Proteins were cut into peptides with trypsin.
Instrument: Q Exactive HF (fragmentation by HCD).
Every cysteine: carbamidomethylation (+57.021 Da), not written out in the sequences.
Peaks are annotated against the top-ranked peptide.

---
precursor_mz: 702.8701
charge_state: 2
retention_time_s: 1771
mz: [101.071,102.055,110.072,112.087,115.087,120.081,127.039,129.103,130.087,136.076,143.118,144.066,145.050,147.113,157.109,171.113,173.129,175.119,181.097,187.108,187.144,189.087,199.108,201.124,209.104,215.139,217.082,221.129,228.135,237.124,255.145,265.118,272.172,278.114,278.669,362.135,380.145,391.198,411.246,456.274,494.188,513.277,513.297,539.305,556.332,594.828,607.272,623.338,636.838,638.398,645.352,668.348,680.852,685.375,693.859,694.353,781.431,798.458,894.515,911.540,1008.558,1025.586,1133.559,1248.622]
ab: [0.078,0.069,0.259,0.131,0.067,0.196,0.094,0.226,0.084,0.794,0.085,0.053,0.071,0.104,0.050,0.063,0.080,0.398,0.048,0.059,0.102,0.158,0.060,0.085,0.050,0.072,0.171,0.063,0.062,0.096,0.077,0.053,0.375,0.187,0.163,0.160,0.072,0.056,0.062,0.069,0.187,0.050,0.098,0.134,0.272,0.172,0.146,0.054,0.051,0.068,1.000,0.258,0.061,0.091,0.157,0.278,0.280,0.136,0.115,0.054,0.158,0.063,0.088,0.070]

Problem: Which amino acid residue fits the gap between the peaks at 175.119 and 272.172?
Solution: The two peaks differ by 97.053; this matches proline (P), residue mass 97.053.

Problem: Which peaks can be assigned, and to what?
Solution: y1 +R 175.12, y2 +P 272.17, y4 +QR 556.33, y5 +E 685.38, y6 +L 798.46, y7 +L 911.54, y7^2 456.27, y8 +N 1025.59, y8^2 513.30, y9^2 +Y 594.83, y10^2 +T 645.35, b2 +DT 217.08, b3 +Y 380.15, b4 +N 494.19, b5 +L 607.27, b9 1133.56, y1-H2O 157.11, y2-NH3 255.15, y3-NH3 411.25, y4-NH3 539.31, y5-NH3 668.35, y6-NH3 781.43, y7-NH3 894.52, y8-NH3 1008.56, y10-NH3^2 636.84, b3-H2O 362.14, a2 189.09, parent-H2O^2 693.86, parent-NH3^2 694.35, int NL 228.14, int TY-CO 237.12, int TY 265.12, int YN 278.11, int YNL 391.20, imm. Q 101.07, imm. E 102.06, imm. R-NH3 112.09, imm. Y 136.08

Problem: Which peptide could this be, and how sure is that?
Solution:
1. DTYNLLEQRPR, very high, 99%

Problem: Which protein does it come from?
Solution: Cupin type-1 domain-containing protein (CFC21_060131, A0A9R1KFE7, Triticum aestivum), residues 378 to 388.

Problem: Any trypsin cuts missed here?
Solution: The peptide contains none.

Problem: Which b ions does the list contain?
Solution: b2, b3, b4, b5 and b9.